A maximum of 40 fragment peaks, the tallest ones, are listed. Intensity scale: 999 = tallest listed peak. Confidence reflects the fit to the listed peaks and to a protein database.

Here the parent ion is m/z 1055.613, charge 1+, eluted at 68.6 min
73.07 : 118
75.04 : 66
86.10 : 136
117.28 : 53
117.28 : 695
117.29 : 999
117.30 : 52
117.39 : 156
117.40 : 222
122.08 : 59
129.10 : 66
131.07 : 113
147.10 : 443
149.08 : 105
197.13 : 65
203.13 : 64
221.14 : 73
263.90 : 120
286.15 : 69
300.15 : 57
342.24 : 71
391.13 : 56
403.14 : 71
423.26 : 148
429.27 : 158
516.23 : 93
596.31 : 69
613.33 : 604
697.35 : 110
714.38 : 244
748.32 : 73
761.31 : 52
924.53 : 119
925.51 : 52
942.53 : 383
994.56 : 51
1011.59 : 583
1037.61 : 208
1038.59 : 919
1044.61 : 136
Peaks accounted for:
p-NH3+	1038.59
b5+	613.33
b6+	714.38
p-H2O+	1037.61
immonium L/I	86.10
b8+	924.53
b6-NH3+	697.35
y3+	342.24
b2+	286.15
b5-NH3+	596.31
Top hit: REVVETPLL
Match confidence: about even, 55%
Not ruled out: VERDLTPLI - about even, 40%

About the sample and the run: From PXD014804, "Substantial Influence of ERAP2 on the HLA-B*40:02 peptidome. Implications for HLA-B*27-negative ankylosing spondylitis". Taxonomy: Homo sapiens. Conditions of this sample: strain: HMy2.C1R transfected with HLA-B*40:02; material: B lymphoblastoid cells; extract: HLA class I-bound peptides (W6/32 immunoaffinity, acid elution). The peptides were not produced by a protease digestion step. Spectra were recorded on Q Exactive using HCD fragmentation.